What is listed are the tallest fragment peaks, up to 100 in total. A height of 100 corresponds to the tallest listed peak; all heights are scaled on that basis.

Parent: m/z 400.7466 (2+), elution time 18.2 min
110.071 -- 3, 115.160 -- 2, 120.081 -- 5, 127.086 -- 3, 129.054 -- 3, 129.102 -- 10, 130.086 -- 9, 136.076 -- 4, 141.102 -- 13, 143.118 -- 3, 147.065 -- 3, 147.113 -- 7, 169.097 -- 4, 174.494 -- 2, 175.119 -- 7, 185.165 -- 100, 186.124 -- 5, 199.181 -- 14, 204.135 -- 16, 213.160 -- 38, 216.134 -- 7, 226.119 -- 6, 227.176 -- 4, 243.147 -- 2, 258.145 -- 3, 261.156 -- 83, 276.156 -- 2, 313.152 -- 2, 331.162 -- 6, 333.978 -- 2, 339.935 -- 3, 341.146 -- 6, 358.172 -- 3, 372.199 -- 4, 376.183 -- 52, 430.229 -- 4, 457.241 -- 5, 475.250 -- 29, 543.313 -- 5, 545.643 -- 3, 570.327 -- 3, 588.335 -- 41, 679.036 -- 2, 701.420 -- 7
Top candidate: VLLVD(+57.02)GK
P(correct): 70%
Could also be: n/a
Peaks accounted for:
185.165  a2
376.183  y3
588.335  y5
213.160  b2
475.250  y4
204.135  y2
199.181  int. LL-CO
129.102  y1-H2O
130.086  y1-NH3
701.420  y6
147.113  y1
457.241  y4-H2O
186.124  y2-H2O
227.176  int. LL
570.327  y5-H2O
358.172  y3-H2O

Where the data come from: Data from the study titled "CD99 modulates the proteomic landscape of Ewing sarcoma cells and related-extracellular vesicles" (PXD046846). The sample originates from Homo sapiens. The sample: strain: TC-71; material: extracellular vesicles from cell culture medium; health: Ewing sarcoma; medium: IMDM with 10% vesicle-depleted fetal bovine serum; time: 24 h conditioning; extract: RIPA lysate, tryptic digest. The enzyme used for digestion was trypsin. The experiment used Q Exactive as its mass spectrometer.